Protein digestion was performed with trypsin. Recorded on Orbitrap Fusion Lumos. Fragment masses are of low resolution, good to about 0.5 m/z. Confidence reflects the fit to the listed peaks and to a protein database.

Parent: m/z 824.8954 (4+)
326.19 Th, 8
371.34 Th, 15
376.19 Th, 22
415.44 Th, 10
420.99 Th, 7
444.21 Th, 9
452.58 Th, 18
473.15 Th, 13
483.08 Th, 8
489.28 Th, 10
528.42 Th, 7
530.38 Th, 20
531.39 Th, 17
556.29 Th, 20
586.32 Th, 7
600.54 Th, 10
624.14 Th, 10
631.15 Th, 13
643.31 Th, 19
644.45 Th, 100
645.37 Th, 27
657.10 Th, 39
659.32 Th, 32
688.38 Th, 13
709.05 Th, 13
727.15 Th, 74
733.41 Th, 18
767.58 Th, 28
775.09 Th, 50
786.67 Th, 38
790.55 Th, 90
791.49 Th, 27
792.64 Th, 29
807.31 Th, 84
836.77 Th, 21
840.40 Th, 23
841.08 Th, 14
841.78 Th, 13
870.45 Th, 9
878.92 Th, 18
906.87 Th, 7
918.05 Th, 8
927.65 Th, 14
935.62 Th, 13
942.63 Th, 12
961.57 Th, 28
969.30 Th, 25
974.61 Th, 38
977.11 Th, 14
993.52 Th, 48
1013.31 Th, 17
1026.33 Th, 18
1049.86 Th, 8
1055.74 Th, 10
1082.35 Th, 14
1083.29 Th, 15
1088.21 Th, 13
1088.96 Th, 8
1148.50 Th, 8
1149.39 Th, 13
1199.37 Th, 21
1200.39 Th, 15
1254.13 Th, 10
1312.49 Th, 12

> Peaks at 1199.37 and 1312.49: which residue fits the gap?
The residue matching the gap of 113.12 is leucine or isoleucine (L/I), residue mass 113.08.

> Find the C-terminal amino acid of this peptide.
L/I, leucine or isoleucine.

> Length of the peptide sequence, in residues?
25 amino acid residues.

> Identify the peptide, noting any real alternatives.
(tmt)-DGELPVEDDIDLS(ph)DVELDDLGK(tmt)DEL
Confidence: 0.99
Runners-up: none

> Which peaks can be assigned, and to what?
644.45 = b4, 790.55 = y5, 657.10 = b10(2+), 961.57 = b15(2+), 645.37 = b4 iso1, 791.49 = y5 iso1, 969.30 = b7, 840.40 = b6, 376.19 = y3, 1199.37 = b9, 1026.33 = b16(2+), 878.92 = y13(2+), 733.41 = y4, 1200.39 = b9 iso1, 977.11 = b16-H3PO4(2+), 1082.35 = b17(2+), 935.62 = y14(2+), 688.38 = y10(2+), 1312.49 = b10, 1254.13 = b20(2+), 1049.86 = y16(2+), 1148.50 = b19-H3PO4(2+), 420.99 = b6(2+)

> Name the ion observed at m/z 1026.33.
The annotation at m/z 1026.33 is b16(2+), which stands for the first 16 residues (DGELPVEDDIDLSDVE), charge 2+.

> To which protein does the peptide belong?
Protein disulfide-isomerase A6 (PDIA6, Q15084), residues 416 to 440.